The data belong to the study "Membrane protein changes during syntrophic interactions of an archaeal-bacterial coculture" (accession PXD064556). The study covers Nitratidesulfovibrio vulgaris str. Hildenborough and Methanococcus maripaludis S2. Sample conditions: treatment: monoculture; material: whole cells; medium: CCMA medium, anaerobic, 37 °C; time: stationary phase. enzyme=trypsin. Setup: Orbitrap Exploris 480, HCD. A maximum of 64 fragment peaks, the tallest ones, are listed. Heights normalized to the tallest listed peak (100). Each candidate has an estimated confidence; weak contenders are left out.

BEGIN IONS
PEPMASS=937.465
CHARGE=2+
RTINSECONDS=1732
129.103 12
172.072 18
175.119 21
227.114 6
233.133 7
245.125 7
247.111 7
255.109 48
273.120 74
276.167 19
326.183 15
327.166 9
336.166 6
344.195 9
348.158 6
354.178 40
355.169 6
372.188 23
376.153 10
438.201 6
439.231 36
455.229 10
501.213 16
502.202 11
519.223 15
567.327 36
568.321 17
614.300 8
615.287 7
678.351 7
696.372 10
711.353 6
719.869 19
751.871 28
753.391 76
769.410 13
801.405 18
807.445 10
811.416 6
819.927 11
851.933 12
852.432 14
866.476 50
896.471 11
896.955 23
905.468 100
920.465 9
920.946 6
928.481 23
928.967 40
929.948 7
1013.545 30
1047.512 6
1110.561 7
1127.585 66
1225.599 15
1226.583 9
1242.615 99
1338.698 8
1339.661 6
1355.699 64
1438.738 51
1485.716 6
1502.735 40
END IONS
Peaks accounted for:
  175.119 y1 +R
  276.167 y2 +T
  439.231 y3 +Y
  567.327 y4 +K
  696.372 y5 +E
  753.391 y6 +G
  866.476 y7 +L
  1013.545 y8 +F
  1127.585 y9 +N
  1242.615 y10 +D
  1355.699 y11 +I
  678.351 y11++
  1502.735 y12 +M(ox)
  751.871 y12++
  801.405 y13++ +V
  851.933 y14++ +T
  172.072 b2 +GN
  273.120 b3 +T
  372.188 b4 +V
  519.223 b5 +M(ox)
  1110.561 y9-NH3
  1225.599 y10-NH3
  1438.738 y12-CH4SO
  1485.716 y12-NH3
  719.869 y12-CH4SO++
  769.410 y13-CH4SO++
  819.927 y14-CH4SO++
  255.109 b3-H2O
  354.178 b4-H2O
  455.229 b5-CH4SO
  501.213 b5-H2O
  502.202 b5-NH3
  614.300 b6-H2O
  615.287 b6-NH3
  245.125 a3
  344.195 a4
  905.468 precursor-CH4SO++
  247.111 VM(ox) internal
  348.158 TVM(ox) internal
  376.153 M(ox)ID internal
  852.432 y14++ isotope
Rank 1: GNTVM(ox)IDNFLGEKYTR
Posterior probability: 0.99
Modified residues: oxidation on M5; Formula: C81H128N22O27S; Backbone bonds with an ion: 14 of 15; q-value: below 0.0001; Species: Methanococcus maripaludis